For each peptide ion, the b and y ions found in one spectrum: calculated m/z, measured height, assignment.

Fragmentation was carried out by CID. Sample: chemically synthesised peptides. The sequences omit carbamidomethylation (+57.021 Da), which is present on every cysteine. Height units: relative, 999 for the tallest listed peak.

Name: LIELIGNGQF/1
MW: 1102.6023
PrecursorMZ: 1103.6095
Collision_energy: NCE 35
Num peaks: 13
351.166 20 y3
356.218 140 b3
465.209 20 y4
469.302 450 b4
522.231 230 y5
582.386 450 b5
635.315 460 y6
639.408 150 b6
748.399 330 y7
753.451 230 b7
810.472 320 b8
877.441 270 y8
938.531 999 b9

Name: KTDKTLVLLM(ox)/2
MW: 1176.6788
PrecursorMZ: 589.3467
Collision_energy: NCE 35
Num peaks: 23
166.053 50 y1
230.150 50 b2
279.137 475 y2
345.177 75 b3
392.221 425 y3
393.740 50 b7++
417.262 50 y7++
450.282 175 b8++
473.272 175 b4
474.775 100 y8++
491.290 375 y4
506.824 450 b9++
525.299 175 y9++
574.320 125 b5
604.374 100 y5
687.404 300 b6
705.422 200 y6
786.472 999 b7
833.516 175 y7
899.556 874 b8
948.543 125 y8
1012.640 974 b9
1049.591 475 y9

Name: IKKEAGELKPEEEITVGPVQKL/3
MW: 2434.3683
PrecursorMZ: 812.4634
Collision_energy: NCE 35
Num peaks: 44
242.186 30 b2
260.197 40 y2
370.281 50 b3
388.255 30 y3
487.324 20 y4
499.324 100 b4
542.324 20 y10++
547.832 10 b10++
570.361 70 b5
584.377 190 y5
612.353 70 b11++
627.382 20 b6
641.398 460 y6
671.367 20 y12++
676.875 120 b12++
719.893 260 y13++
740.466 200 y7
741.396 250 b13++
756.425 190 b7
783.940 120 y14++
797.938 270 b14++
840.483 150 y15++
841.514 340 y8
848.462 270 b15++
869.509 150 b8
897.996 719 b16++
905.004 30 y16++
926.507 549 b17++
933.515 230 y17++
954.598 110 y9
969.033 230 y18++
975.033 30 b18++
997.604 270 b9
1024.567 450 b19++
1033.554 450 y19++
1083.641 70 y10
1088.597 829 b20++
1097.602 999 y20++
1152.644 30 b21++
1161.649 30 y21++
1212.683 60 y11
1223.699 10 b11
1438.779 160 y13
1594.869 10 b14

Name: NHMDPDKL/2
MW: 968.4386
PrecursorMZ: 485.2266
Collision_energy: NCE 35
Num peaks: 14
252.109 260 b2
260.197 100 y2
359.676 120 y6++
375.224 10 y3
383.150 90 b3
419.679 20 b7++
428.205 190 y7++
472.277 999 y4
498.177 859 b4
587.304 80 y5
595.229 10 b5
710.256 260 b6
718.344 260 y6
838.351 60 b7